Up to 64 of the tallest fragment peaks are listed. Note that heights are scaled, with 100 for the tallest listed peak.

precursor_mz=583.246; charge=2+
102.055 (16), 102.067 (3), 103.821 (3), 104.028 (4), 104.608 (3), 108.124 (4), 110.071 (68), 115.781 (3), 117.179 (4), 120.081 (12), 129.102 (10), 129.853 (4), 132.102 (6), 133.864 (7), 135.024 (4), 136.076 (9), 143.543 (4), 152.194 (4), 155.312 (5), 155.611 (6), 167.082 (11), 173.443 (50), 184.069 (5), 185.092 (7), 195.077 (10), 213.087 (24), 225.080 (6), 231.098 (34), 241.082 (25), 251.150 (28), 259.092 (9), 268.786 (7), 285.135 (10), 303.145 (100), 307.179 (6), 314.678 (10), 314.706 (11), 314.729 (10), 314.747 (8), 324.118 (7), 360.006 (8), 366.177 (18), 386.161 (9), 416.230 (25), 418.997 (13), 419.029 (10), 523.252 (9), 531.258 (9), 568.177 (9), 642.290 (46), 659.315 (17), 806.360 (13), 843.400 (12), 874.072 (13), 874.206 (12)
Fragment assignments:
303.145: y2
110.071: H immonium
642.290: y5-17
231.098: a2
251.150: IH internal
416.230: y3
241.082: b2-18
366.177: DIH internal
659.315: y5
102.055: a1
806.360: y6
120.081: F immonium
843.400: y7-64
285.135: y2-18
259.092: b2
531.258: y4
Candidates:
1. EETM(+15.99)QDIHF, 99%
PTMs: oxidation on M4
Elemental formula: C49H72N12O19S
Theoretical neutral mass: 1164.4757 Da
Matched intensity: 57%
Taxon: Homo sapiens
Measured neutral mass: 1164.477 Da

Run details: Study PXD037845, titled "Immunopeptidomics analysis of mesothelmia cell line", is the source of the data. The sample under study is from Homo sapiens. No protease was added before measurement. MS instrument: Orbitrap Fusion.